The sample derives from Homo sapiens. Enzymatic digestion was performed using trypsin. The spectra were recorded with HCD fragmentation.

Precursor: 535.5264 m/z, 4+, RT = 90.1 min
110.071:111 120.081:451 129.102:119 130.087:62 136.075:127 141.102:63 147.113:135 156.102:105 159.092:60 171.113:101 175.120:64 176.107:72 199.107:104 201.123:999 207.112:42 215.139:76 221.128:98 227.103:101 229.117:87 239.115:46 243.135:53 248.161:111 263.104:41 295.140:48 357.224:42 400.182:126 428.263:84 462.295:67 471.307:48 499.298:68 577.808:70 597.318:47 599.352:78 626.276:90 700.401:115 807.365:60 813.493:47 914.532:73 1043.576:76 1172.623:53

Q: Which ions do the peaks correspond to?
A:
110.071	immonium H
129.102	y(1)-H2O
130.087	y(1)-NH3
147.113	y(1)
171.113	int(PT-CO)
199.107	int(PT)
201.123	a(2)
215.139	int(TL)
227.103	int(PE)
229.117	b(2)
239.115	int(TH)
243.135	int(EL)
248.161	y(2)
400.182	int(PTNS)
462.295	y(4)
577.808	y(10)-H2O++
599.352	y(5)
626.276	int(PTNSPE)
700.401	y(6)
813.493	y(7)
914.532	y(8)
1043.576	y(9)
1172.623	y(10)

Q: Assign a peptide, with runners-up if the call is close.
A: DIPTNSPELEETLTHTITK (99%)

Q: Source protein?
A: Kininogen-1 (KNG1, P01042), residues 270 to 288.